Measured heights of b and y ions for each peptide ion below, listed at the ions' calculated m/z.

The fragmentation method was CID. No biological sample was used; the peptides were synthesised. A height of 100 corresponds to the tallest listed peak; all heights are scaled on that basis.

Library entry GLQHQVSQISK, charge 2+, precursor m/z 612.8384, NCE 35
991.532 100.0 = b9
562.320 90.3 = y5
926.505 86.6 = y8
661.388 71.9 = y6
463.756 67.3 = y8++
663.357 64.8 = b6
789.446 62.7 = y7
564.289 51.1 = b5
878.448 39.8 = b8
234.145 39.1 = y2
1078.564 30.8 = b10
436.230 27.9 = b4
347.229 25.7 = y3
750.389 15.8 = b7
475.287 13.7 = y4
539.786 11.7 = b10++
584.328 10.8 = y10++
496.270 6.7 = b9++
1054.564 6.5 = y9
439.728 6.3 = b8++
299.171 5.7 = b3
332.182 2.2 = b6++
395.227 2.1 = y7++
375.698 1.7 = b7++
331.198 0.9 = y6++

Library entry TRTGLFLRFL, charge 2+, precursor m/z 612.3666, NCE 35
473.285 100.0 = b8++
546.819 77.9 = b9++
966.577 55.5 = y8
865.529 37.1 = y7
676.378 31.1 = b6
789.462 24.7 = b7
695.424 23.5 = y5
548.355 22.1 = y4
279.170 12.9 = y2
258.156 12.2 = b2
561.843 10.3 = y9++
808.508 9.4 = y6
483.792 9.1 = y8++
529.309 8.6 = b5
395.235 4.9 = b7++
435.271 4.1 = y3
433.268 3.4 = y7++
1092.631 2.2 = b9
348.216 2.1 = y5++
945.563 1.3 = b8
359.204 0.7 = b3
265.158 0.6 = b5++
416.225 0.5 = b4

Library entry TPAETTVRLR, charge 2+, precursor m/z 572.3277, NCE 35
521.804 100.0 = y9++
373.238 87.4 = y6++
473.277 64.5 = y8++
969.536 51.8 = b9
745.468 47.2 = y6
175.119 44.3 = y1
543.373 35.9 = y4
437.759 33.4 = y7++
399.187 30.5 = b4
856.452 30.2 = b8
288.203 24.2 = y2
270.145 17.1 = b3
874.510 17.1 = y7
644.420 16.5 = y5
428.730 16.0 = b8++
444.304 15.7 = y3
199.108 12.9 = b2
500.235 11.2 = b5
485.272 11.2 = b9++
945.548 8.4 = y8
700.351 6.7 = b7
601.283 2.9 = b6
322.714 2.5 = y5++
1042.600 0.5 = y9

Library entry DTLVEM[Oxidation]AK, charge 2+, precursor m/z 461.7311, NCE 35
593.296 100.0 = y5
494.228 83.8 = y4
706.380 74.7 = y6
429.234 42.9 = b4
217.082 25.9 = b2
330.166 23.8 = b3
353.694 22.2 = y6++
365.185 8.6 = y3
558.277 4.0 = b5
218.150 3.6 = y2
776.349 3.4 = b7
404.218 3.2 = y7++
705.312 2.5 = b6
147.113 1.2 = y1
297.152 0.7 = y5++
807.428 0.1 = y7
247.618 0.1 = y4++

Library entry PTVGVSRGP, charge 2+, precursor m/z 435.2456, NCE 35
572.315 100.0 = y6
671.383 80.0 = y7
416.225 66.1 = y4
329.193 41.6 = y3
199.108 29.9 = b2
515.294 22.2 = y5
454.266 21.6 = b5
772.431 19.8 = y8
386.719 17.9 = y8++
355.198 16.9 = b4
298.176 15.0 = b3
349.203 10.5 = b7++
697.399 7.4 = b7
258.150 6.0 = y5++
754.421 5.8 = b8
173.092 5.8 = y2
541.298 5.5 = b6
336.195 5.3 = y7++

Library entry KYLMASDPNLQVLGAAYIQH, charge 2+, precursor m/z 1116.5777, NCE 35
1423.769 100.0 = y13
809.386 80.8 = b7
759.378 22.5 = y7
872.462 21.6 = y8
1473.777 20.9 = b13
1360.693 17.6 = b12
971.531 16.5 = y9
1625.828 11.4 = y15
1261.625 10.5 = b11
1672.873 10.0 = b16
1949.020 9.7 = b18
631.316 9.6 = b11++
631.320 9.6 = y5
1601.836 9.4 = b15
1538.796 8.7 = y14
560.283 8.3 = y4
1133.566 8.2 = b10
607.327 8.0 = b5
1696.865 7.5 = y16
1099.589 6.2 = y10
1835.936 5.9 = b17
694.359 5.7 = b6
836.940 5.1 = b16++
1212.674 4.7 = y11
702.357 4.6 = y6
918.472 4.3 = b17++
536.290 4.2 = b4
1530.798 4.0 = b14
1827.906 3.8 = y17
397.219 3.6 = y3
1020.482 3.5 = b9
1052.530 3.0 = y19++
405.250 3.0 = b3
1326.716 2.7 = y12
801.421 2.5 = b15++
712.388 1.9 = y13++
970.999 1.7 = y18++
1039.043 1.5 = b19++
737.392 1.4 = b13++
914.457 1.2 = y17++
765.903 1.0 = b14++
906.439 0.9 = b8
1940.990 0.9 = y18
813.418 0.5 = y15++
606.840 0.3 = y11++
550.298 0.2 = y10++
567.287 0.2 = b10++

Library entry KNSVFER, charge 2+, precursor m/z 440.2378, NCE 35
751.373 100.0 = y6
637.330 37.6 = y5
376.190 27.7 = y6++
451.230 13.8 = y3
175.119 11.2 = y1
550.298 8.6 = y4
705.357 7.6 = b6
243.145 5.4 = b2
429.246 5.2 = b4
304.162 3.8 = y2
330.177 3.4 = b3
353.182 2.6 = b6++
576.314 2.2 = b5
319.169 2.0 = y5++
215.126 1.3 = b4++